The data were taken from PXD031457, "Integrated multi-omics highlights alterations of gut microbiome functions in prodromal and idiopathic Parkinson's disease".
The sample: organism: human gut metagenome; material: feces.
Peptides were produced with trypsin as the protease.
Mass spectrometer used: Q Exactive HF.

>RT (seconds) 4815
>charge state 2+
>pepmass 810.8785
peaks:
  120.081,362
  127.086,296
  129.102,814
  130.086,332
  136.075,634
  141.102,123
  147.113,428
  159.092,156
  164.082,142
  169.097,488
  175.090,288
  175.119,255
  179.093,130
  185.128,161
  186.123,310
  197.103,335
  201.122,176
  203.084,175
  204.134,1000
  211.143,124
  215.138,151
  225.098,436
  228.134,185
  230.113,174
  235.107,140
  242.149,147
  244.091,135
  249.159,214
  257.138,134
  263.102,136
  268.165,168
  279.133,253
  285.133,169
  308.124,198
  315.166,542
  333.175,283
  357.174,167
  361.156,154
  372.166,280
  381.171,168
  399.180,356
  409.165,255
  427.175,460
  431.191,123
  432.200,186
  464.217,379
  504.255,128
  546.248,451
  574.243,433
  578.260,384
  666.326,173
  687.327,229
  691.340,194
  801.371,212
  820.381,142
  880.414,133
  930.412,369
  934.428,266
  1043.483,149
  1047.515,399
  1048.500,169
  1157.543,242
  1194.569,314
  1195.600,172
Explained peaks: 147.11 (y1), 204.13 (y2), 333.18 (y3), 464.22 (y4), 578.26 (y5), 691.34 (y6), 820.38 (y7), 934.43 (y8), 1047.52 (y9), 1194.57 (y10), 666.33 (y11^2+), 203.08 (b2), 427.18 (b4), 574.24 (b5), 687.33 (b6), 801.37 (b7), 930.41 (b8), 1043.48 (b9), 1157.54 (b10), 129.10 (y1-18), 130.09 (y1-17), 186.12 (y2-18), 315.17 (y3-18), 409.17 (b4-18), 175.09 (a2), 399.18 (a4), 546.25 (a5), 197.10 (int(SH-28)), 225.10 (int(SH)), 228.13 (int(LN)), 244.09 (int(NE)), 257.14 (int(HF-28)), 285.13 (int(HF)), 357.17 (int(LNE)), 372.17 (int(SHF)), 120.08 (Imm-F)
Sequences that fit:
1. AMSHFLNELNMEGK	confident, 99%
PTMs: none; Monoisotopic mass: 1619.7436 Da; Explained intensity: 68%; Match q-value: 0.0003